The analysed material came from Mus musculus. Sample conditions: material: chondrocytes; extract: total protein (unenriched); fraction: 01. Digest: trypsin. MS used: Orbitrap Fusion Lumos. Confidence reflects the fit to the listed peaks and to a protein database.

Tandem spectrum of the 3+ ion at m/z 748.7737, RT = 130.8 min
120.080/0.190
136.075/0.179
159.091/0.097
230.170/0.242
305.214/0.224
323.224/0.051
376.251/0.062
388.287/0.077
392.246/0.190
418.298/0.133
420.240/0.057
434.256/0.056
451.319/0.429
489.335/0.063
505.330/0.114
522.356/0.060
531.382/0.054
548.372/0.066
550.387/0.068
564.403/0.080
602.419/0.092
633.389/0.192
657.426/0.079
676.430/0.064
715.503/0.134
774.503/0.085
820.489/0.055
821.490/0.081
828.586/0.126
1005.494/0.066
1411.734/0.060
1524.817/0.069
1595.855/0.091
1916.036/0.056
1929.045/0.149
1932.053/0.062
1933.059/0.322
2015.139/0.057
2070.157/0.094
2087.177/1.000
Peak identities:
451.319	y1
550.387	y2
434.256	b1
1411.734	b10
1524.817	b11
1595.855	b12
305.214	tag ion
Plausible peptides: {"[TMTpro]-ETSGNLEQLLLAVVK[TMTpro] with a sodium ion in place of a proton (+21.982 Da) (unlocalised)": 0.40}
Observed mass: 2243.299 Da